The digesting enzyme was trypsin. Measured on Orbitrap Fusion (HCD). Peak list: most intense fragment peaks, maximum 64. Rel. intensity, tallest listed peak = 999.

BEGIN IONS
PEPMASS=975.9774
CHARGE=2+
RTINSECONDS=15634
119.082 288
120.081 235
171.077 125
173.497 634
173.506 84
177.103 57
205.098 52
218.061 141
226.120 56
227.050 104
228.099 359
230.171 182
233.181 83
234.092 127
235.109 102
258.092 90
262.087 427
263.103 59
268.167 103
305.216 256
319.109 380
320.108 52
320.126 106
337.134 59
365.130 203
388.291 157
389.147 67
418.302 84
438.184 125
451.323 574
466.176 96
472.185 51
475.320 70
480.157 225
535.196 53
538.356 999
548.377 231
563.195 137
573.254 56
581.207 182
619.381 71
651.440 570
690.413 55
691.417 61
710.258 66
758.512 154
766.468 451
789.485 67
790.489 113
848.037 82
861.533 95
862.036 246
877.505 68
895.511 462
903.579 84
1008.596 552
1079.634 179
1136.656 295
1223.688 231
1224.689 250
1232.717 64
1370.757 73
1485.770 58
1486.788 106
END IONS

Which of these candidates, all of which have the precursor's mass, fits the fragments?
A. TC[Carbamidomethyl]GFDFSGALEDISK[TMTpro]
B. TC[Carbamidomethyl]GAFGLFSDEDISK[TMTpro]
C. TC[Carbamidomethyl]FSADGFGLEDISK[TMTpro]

Selected: A, TC[Carbamidomethyl]GFDFSGALEDISK[TMTpro]. Matching the b and y ions to the spectrum gives 14 for A, 7 for B and 7 for C.

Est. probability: 0.99
Marked peaks:
120.081  immonium F
177.103  GF-CO internal
205.098  GF internal
218.061  C[Carbamidomethyl]G internal
234.092  a2
235.109  FS internal
262.087  b2
263.103  FD internal
305.216  tag ion
319.109  b3
320.126  GFD internal
365.130  C[Carbamidomethyl]GF internal
438.184  a4
451.323  y1
466.176  b4
480.157  C[Carbamidomethyl]GFD internal
538.356  y2
563.195  b5-H2O
581.207  b5
651.440  y3
710.258  b6-H2O
766.468  y4
877.505  y5-H2O
895.511  y5
1008.596  y6
1079.634  y7
1136.656  y8
1223.688  y9
1224.689  y9 iso1
1370.757  y10